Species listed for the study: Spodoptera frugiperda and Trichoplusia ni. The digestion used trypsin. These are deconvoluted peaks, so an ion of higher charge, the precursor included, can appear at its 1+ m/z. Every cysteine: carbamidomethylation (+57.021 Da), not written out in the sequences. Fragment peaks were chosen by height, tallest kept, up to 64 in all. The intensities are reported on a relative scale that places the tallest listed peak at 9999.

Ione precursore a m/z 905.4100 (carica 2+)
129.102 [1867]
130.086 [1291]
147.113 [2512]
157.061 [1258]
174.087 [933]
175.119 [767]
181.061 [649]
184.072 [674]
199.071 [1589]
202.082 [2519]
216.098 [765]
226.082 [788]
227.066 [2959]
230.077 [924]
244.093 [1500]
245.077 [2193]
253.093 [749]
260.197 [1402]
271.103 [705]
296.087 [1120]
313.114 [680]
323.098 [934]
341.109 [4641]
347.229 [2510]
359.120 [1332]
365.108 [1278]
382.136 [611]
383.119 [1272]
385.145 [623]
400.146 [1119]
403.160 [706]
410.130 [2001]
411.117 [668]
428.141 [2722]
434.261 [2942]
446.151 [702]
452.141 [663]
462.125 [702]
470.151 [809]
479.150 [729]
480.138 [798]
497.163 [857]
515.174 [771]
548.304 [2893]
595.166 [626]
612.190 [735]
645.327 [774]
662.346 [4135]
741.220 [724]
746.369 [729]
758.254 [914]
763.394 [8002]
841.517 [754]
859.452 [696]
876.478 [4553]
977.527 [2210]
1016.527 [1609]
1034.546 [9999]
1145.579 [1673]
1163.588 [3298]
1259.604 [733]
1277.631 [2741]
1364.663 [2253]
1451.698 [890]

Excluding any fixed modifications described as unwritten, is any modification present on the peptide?
No modifications to list.

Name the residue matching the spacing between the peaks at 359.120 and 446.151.
The gap amounts to 87.031; the matching residue is serine (S) at residue mass 87.032.

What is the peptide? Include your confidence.
EDNSSNEGTLTNNSSLK
Match probability: 0.99

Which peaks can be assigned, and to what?
129.102 = y1-H2O | 130.086 = y1-NH3 | 147.113 = y1 | 174.087 = internal NS-CO | 184.072 = internal NS-H2O | 202.082 = internal NS | 216.098 = internal TN | 226.082 = internal NE-H2O | 227.066 = b2-H2O | 230.077 = internal DN | 244.093 = internal NE | 245.077 = b2 | 260.197 = y2 | 341.109 = b3-H2O | 347.229 = y3 | 359.120 = b3 | 403.160 = internal NSSN | 428.141 = b4-H2O | 434.261 = y4 | 446.151 = b4 | 515.174 = b5-H2O | 548.304 = y5 | 662.346 = y6 | 746.369 = y7-NH3 | 758.254 = b7-H2O | 763.394 = y7 | 859.452 = y8-NH3 | 876.478 = y8 | 977.527 = y9 | 1016.527 = y10-H2O | 1034.546 = y10 | 1145.579 = y11-H2O | 1163.588 = y11 | 1277.631 = y12 | 1364.663 = y13 | 1451.698 = y14

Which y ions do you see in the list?
y1, y2, y3, y4, y5, y6, y7, y8, y9, y10, y11, y12, y13 and y14.

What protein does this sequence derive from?
Uncharacterized protein LOC118280965 isoform X1 (LOC118280965, A0A9R0E107, Spodoptera frugiperda), residues 1477 to 1493 (other genes whose proteins hold it: 1).